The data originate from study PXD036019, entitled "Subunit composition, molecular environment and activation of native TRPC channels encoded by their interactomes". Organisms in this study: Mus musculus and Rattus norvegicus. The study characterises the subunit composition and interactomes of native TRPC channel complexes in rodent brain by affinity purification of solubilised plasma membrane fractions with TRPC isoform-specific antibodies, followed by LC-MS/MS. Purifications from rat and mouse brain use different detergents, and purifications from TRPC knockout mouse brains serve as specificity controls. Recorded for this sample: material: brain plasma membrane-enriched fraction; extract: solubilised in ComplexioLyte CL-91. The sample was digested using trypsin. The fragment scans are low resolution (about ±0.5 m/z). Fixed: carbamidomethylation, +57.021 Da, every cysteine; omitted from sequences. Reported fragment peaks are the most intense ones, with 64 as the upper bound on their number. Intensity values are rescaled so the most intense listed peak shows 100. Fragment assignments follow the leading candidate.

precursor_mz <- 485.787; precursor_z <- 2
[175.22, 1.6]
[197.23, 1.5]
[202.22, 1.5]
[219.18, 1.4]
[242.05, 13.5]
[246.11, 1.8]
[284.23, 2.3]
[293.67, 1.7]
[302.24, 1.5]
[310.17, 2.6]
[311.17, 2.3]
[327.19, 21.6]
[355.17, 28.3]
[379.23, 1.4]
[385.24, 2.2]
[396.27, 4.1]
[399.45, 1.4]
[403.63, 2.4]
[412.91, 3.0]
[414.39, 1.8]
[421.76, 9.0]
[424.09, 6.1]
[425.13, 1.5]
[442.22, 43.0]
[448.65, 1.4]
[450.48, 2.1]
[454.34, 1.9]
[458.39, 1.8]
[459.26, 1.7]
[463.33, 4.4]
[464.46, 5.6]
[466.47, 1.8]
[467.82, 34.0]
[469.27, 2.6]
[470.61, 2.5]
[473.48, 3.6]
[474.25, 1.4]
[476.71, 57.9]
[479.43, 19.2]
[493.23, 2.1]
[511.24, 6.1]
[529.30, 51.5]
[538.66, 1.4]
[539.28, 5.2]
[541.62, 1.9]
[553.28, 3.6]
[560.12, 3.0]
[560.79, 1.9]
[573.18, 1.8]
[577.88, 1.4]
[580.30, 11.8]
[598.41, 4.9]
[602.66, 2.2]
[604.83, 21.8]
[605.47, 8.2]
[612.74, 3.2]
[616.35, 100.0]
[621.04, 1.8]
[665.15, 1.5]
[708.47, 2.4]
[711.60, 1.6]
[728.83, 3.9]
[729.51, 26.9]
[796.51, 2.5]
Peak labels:
  616.35 y6
  476.71 parent-18(2+)
  529.30 y5
  442.22 y4 or b5
  355.17 b4
  729.51 y7
  327.19 a4 or y3-18
  242.05 b3
  421.76 y8(2+)
  796.51 b9
Leading candidate: AGLLSSPVAR, near certain
Modifications: none
Monoisotopic mass: 969.5607 Da
Share of listed intensity explained: 62%
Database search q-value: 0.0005